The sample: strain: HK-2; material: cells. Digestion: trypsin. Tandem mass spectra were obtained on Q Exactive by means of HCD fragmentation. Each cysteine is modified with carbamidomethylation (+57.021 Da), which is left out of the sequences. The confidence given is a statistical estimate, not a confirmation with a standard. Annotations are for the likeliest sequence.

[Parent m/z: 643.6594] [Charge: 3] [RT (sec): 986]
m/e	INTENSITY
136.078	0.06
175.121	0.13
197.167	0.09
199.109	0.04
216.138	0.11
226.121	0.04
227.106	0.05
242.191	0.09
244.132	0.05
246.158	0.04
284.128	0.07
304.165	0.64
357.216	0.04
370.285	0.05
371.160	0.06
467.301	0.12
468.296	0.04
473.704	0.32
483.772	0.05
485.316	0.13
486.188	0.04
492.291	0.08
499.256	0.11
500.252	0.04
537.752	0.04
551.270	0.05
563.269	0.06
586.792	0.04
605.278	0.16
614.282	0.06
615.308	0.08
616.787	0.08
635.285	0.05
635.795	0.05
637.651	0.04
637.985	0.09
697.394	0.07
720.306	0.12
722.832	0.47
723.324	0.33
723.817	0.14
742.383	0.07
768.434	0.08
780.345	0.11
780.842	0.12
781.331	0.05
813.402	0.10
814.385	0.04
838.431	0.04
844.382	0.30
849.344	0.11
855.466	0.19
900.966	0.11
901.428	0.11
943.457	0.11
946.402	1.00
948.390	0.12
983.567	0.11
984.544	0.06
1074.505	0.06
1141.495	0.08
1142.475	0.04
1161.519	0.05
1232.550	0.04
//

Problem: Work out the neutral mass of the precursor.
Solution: That works out to 1927.956 Da: (m/z − 1.00728) × 3.

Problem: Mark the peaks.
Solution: 175.12: y1+ | 304.17: y2+ | 605.28: y4+ | 720.31: y5+ | 849.34: y6+ | 946.40: y7+ | 473.70: y7++ | 1074.51: y8+ | 537.75: y8++ | 1161.52: y9+ | 1232.55: y10+ | 616.79: y10++ | 722.83: y12++ | 780.35: y13++ | 844.38: y14++ | 242.19: b2+ | 370.29: b3+ | 485.32: b4+ | 697.39: b6+ | 768.43: b7+ | 855.47: b8+ | 983.57: b9+ | 492.29: b9++ | 813.40: b14++ | 467.30: b4-H2O+ | 838.43: b8-NH3+ | 483.77: b9-NH3++ | 637.65: precursor-H2O+++ | 637.99: precursor-NH3+++ | 199.11: internal PE-CO | 216.14: internal SK | 227.11: internal PE | 244.13: internal KD | 284.13: internal PDA | 357.22: internal IKD | 371.16: internal PDAS | 499.26: internal PDASK | 780.84: y13++ isotope

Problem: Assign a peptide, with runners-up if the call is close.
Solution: KIKDPDASKPEDWDER
Probability correct: 99%